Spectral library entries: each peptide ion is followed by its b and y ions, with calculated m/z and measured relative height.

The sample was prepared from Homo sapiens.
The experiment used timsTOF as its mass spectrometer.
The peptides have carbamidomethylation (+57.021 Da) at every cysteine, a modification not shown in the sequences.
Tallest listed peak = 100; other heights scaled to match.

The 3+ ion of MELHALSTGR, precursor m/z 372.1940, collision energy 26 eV
(232.140,14) (y2)
(333.188,9) (y3)
(371.204,35) (y7²⁺)
(374.174,19) (b3)
(420.220,42) (y4)
(492.267,39) (y9²⁺)
(511.233,23) (b4)
(533.304,55) (y5)
(604.341,100) (y6)
(741.400,23) (y7)

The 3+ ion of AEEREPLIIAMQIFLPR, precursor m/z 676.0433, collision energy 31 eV
(272.172,100) (y2)
(385.256,28) (y3)
(413.209,45) (b7²⁺)
(452.757,37) (y7²⁺)
(469.751,50) (b8²⁺)
(526.293,47) (b9²⁺)
(532.324,35) (y4)
(544.818,57) (y9²⁺)
(561.811,47) (b10²⁺)
(601.360,33) (y10²⁺)
(615.273,48) (b5)
(627.332,53) (b11²⁺)
(645.408,57) (y5)
(712.326,25) (b6)
(747.903,49) (b13²⁺)
(773.467,28) (y6)
(825.410,51) (b7)
(904.507,55) (y7)
(938.494,24) (b8)
(975.544,25) (y8)
(1051.578,24) (b9)
(1088.629,46) (y9)
(1122.615,34) (b10)
(1201.713,44) (y10)
(1253.656,42) (b11)

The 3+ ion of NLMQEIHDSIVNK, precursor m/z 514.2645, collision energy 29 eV
(261.156,55) (y2)
(359.175,43) (b3)
(491.227,33) (b8²⁺)
(527.780,92) (y9²⁺)
(560.340,27) (y5)
(591.809,59) (y10²⁺)
(640.819,98) (b11²⁺)
(657.330,72) (y11²⁺)
(675.367,71) (y6)
(812.426,100) (y7)
(925.510,50) (y8)
(1054.553,49) (y9)
(1181.562,19) (b10)

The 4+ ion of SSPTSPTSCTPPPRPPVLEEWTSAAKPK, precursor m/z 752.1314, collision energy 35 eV
(444.751,100) (y8²⁺)
(601.367,41) (y6)
(702.414,54) (y7)
(888.494,64) (y8)
(905.367,71) (b9)
(1000.552,91) (y18²⁺)
(1051.076,62) (y19²⁺)

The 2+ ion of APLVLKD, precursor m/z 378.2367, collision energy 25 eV
(262.140,66) (y2)
(375.224,82) (y3)
(381.250,91) (b4)
(474.292,57) (y4)
(587.376,100) (y5)
(684.429,67) (y6)

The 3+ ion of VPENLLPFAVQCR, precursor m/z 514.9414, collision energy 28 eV
(335.150,56) (y2)
(439.221,69) (y7²⁺)
(440.214,77) (b4)
(463.208,23) (y3)
(553.298,100) (b5)
(562.277,58) (y4)
(633.314,36) (y5)
(666.382,57) (b6)
(780.382,27) (y6)
(877.435,32) (y7)
(910.503,70) (b8)
(990.519,35) (y8)

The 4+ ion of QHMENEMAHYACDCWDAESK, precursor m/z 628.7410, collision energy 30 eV
(234.145,48) (y2)
(363.187,19) (y3)
(368.169,26) (y6²⁺)
(434.225,44) (y4)
(549.251,100) (y5)
(640.251,23) (b5)
(671.769,59) (b11²⁺)
(735.331,35) (y6)
(751.784,33) (b12²⁺)
(889.313,56) (b14²⁺)
(1010.388,13) (y8)
(1271.493,30) (b10)

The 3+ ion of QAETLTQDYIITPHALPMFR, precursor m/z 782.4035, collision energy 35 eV
(329.146,89) (b3)
(430.193,40) (b4)
(436.234,35) (y7²⁺)
(453.228,17) (y3)
(484.760,100) (y8²⁺)
(535.284,23) (y9²⁺)
(543.277,29) (b5)
(550.281,69) (y4)
(591.826,56) (y10²⁺)
(644.325,21) (b6)
(648.368,26) (y11²⁺)
(663.365,25) (y5)
(729.900,20) (y12²⁺)
(734.402,32) (y6)
(787.413,40) (y13²⁺)
(806.404,19) (b14²⁺)
(851.443,42) (y14²⁺)
(871.461,40) (y7)
(887.411,12) (b8)
(901.967,63) (y15²⁺)
(958.509,53) (y16²⁺)
(968.513,58) (y8)
(1009.032,53) (y17²⁺)
(1050.474,38) (b9)
(1069.561,20) (y9)
(1073.554,25) (y18²⁺)
(1109.072,21) (y19²⁺)
(1182.645,18) (y10)
(1458.793,15) (y12)
(1573.820,17) (y13)